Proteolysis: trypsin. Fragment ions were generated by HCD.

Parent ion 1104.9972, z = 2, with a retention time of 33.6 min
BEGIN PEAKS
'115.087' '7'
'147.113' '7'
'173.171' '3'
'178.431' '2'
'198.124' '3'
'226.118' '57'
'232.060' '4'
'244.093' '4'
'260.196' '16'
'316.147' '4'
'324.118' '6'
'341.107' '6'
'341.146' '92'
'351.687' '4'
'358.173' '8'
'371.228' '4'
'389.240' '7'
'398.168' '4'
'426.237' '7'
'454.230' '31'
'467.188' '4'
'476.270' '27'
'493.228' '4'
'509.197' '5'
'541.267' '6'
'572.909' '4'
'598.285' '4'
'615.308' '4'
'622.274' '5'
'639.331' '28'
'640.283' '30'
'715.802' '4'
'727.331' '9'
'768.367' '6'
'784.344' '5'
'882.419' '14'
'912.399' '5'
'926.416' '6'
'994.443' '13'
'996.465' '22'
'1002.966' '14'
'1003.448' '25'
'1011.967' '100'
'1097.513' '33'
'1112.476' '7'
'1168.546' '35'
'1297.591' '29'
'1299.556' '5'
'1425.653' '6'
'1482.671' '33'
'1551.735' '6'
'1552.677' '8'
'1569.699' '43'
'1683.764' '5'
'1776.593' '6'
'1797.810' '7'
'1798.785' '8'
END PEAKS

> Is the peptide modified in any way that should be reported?
Modifications to report: none.

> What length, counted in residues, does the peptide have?
20 amino acid residues.

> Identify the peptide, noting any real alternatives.
1. GEPQDLSGQEATNNEYSEIK [99%]

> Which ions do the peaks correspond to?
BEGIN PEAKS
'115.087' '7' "?"
'147.113' '7' "y_1"
'173.171' '3' "?"
'178.431' '2' "?"
'198.124' '3' "internal PQ-28"
'226.118' '57' "internal PQ"
'232.060' '4' "?"
'244.093' '4' "internal QD"
'260.196' '16' "y_2"
'316.147' '4' "internal DLS"
'324.118' '6' "?"
'341.107' '6' "?"
'341.146' '92' "internal PQD"
'351.687' '4' "?"
'358.173' '8' "?"
'371.228' '4' "y_3-18"
'389.240' '7' "y_3"
'398.168' '4' "?"
'426.237' '7' "?"
'454.230' '31' "internal PQDL"
'467.188' '4' "?"
'476.270' '27' "y_4"
'493.228' '4' "internal YSEI"
'509.197' '5' "b_5-18"
'541.267' '6' "?"
'572.909' '4' "?"
'598.285' '4' "internal PQDLSG"
'615.308' '4' "?"
'622.274' '5' "b_6-18"
'639.331' '28' "y_5"
'640.283' '30' "b_6"
'715.802' '4' "?"
'727.331' '9' "b_7"
'768.367' '6' "y_6"
'784.344' '5' "b_8"
'882.419' '14' "y_7"
'912.399' '5' "b_9"
'926.416' '6' "?"
'994.443' '13' "?"
'996.465' '22' "y_8"
'1002.966' '14' "y_18-18^2+"
'1003.448' '25' "y_18-17^2+"
'1011.967' '100' "y_18^2+"
'1097.513' '33' "y_9"
'1112.476' '7' "b_11"
'1168.546' '35' "y_10"
'1297.591' '29' "y_11"
'1299.556' '5' "?"
'1425.653' '6' "y_12"
'1482.671' '33' "y_13"
'1551.735' '6' "?"
'1552.677' '8' "?"
'1569.699' '43' "y_14"
'1683.764' '5' "?"
'1776.593' '6' "?"
'1797.810' '7' "y_16"
'1798.785' '8' "?"
END PEAKS

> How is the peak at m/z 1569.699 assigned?
At m/z 1569.699: y_14, corresponding to the last 14 residues (SGQEATNNEYSEIK), charge 1+.